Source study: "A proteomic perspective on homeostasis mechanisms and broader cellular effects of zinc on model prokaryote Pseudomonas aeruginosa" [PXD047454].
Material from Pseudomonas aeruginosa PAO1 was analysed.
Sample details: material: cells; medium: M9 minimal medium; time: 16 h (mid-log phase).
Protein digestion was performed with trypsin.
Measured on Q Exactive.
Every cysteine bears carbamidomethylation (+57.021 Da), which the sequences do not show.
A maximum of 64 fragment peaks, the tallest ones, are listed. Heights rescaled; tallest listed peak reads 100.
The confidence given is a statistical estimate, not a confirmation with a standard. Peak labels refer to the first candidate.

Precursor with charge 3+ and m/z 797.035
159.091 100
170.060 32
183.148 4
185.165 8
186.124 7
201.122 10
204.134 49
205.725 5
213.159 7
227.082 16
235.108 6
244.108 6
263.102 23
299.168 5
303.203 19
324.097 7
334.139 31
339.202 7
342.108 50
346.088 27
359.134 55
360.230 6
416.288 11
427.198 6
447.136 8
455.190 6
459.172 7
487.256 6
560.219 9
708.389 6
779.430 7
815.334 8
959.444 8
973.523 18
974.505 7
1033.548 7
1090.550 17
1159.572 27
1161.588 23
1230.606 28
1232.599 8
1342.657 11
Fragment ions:
y2 +GK: 204.134
y3 +V: 303.203
y4 +L: 416.288
y6 +EY: 708.389
y7 +A: 779.430
y9 +GH: 973.523
y9++: 487.256
y11 +AD: 1159.572
y12 +A: 1230.606
y18++: 959.444
b2 +WG: 244.108
b3 +D: 359.134
y2-H2O: 186.124
internal LV-CO: 185.165
internal LV: 213.159
internal DDD: 346.088
internal TDDD: 447.136
internal DDDL: 459.172
W immonium: 159.091
Interpretation: WGDLTDDDLQAADGHAEYLVGK (0.99)
Theoretical neutral mass: 2388.0870 Da | Explained intensity: 57%